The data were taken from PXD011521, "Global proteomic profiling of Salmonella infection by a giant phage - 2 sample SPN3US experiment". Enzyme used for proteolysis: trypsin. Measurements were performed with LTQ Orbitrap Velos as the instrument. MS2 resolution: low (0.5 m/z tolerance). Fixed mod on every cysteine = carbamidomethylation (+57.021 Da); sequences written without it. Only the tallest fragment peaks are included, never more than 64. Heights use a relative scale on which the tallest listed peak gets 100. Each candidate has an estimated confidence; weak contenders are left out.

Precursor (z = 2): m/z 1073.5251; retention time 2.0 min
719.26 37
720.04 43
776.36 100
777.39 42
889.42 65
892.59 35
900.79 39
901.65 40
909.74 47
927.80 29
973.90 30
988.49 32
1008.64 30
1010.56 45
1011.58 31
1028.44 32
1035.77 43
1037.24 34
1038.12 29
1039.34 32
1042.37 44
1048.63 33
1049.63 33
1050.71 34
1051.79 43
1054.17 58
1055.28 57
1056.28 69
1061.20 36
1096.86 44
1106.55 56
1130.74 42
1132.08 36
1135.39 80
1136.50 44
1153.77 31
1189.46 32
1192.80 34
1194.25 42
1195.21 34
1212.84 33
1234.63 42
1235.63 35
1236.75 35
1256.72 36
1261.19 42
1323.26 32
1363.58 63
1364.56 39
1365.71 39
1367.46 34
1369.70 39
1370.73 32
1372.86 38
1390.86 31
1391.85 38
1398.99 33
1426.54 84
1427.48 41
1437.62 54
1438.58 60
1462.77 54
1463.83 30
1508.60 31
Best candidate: VVN[Deamidated]VGDVVEVM[Oxidation]VLDIDEER 35%
Ions assigned: 776.36 (y(6)); 777.39 (y(6) M+1); 889.42 (y(7)); 988.49 (y(8)); 1135.39 (y(9)); 1136.50 (y(9) M+1); 1234.63 (y(10)); 1235.63 (y(10) M+1); 1363.58 (y(11)); 1364.56 (y(11) M+1); 1462.77 (y(12)); 1463.83 (y(12) M+1)